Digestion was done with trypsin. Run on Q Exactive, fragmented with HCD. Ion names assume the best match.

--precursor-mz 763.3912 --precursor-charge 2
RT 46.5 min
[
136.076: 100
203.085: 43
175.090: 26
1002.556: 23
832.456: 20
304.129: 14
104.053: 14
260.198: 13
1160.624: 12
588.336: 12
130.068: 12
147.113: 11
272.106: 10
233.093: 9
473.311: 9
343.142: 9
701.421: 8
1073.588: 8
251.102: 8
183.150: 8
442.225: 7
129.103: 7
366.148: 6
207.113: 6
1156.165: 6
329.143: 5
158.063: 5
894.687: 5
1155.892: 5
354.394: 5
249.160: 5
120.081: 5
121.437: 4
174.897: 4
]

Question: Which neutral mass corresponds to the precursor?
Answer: That works out to 1524.768 Da: (m/z − 1.00728) × 2.

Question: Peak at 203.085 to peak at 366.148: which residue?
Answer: Observed difference: 163.063. Matching residue: tyrosine (Y). Residue mass: 163.063.

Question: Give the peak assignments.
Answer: 147.11 y1; 260.20 y2; 473.31 y4; 588.34 y5; 701.42 y6; 832.46 y7; 1002.56 y9; 1073.59 y10; 1160.62 y11; 203.09 b2; 366.15 b3; 129.10 y1-H2O; 175.09 a2; 233.09 internal YS-H2O; 251.10 internal YS; 329.14 internal DNV; 104.05 M immonium; 136.08 Y immonium

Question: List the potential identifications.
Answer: MAYSAGLMIDNVLK (prob. 0.99)

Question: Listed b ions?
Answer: b2 and b3.